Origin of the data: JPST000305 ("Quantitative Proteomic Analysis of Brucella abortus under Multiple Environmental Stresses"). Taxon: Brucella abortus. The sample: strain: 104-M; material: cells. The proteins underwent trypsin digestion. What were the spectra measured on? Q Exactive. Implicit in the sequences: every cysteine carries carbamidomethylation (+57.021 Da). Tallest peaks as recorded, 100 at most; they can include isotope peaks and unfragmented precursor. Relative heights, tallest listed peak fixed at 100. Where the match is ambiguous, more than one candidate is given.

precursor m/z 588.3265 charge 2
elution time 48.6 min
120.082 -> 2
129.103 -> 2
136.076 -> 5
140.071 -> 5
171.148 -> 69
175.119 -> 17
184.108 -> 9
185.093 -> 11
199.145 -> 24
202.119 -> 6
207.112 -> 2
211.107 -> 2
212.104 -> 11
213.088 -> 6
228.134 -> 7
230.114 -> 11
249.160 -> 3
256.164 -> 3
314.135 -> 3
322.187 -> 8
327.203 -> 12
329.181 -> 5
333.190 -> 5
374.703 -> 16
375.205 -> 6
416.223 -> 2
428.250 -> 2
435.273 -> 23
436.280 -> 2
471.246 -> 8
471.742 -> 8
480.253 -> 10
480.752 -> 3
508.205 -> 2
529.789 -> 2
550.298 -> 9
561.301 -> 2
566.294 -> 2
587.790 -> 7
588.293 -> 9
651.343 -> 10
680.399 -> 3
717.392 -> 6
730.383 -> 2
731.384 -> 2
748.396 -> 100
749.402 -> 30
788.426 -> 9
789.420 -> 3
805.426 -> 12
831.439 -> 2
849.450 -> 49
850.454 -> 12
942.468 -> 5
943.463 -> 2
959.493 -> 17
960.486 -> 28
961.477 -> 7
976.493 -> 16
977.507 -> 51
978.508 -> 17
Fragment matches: y1 at 175.119; y2 at 322.187; y3 at 435.273; y4 at 550.298; y5 at 651.343; y6 at 748.396; y6^2 at 374.703; y7 at 849.450; y8 at 977.507; b2 at 199.145; b3 at 327.203; b4 at 428.250; y6-H2O at 730.383; y7-H2O at 831.439; y7-H2O^2 at 416.223; y8-H2O at 959.493; y8-NH3 at 960.486; y8-H2O^2 at 480.253; y9-H2O^2 at 529.789; a2 at 171.148; internal QT-CO at 202.119; internal QT-H2O at 212.104; internal VQ at 228.134; internal QT at 230.114; internal PTD at 314.135; internal VQT at 329.181; imm(F) at 120.082; y6^2 isotope at 375.205; y3 isotope at 436.280; y8-H2O^2 isotope at 480.752; y6 isotope at 749.402; y7 isotope at 850.454; y8 isotope at 978.508
Putative peptide: VVQTPTDIFR, 99%
Modified residues: none
Calculated mass: 1174.6346 Da
Intensity explained: 78%
Cleavages seen: 8 of 9
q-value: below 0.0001
Probable second peptide in the scan: VVGMAGVLDSAR (2+, m/z 587.82): b3 at 256.164; y3 at 333.190; y5 at 561.301; y7 at 717.392; y8 at 788.426; y10 at 976.493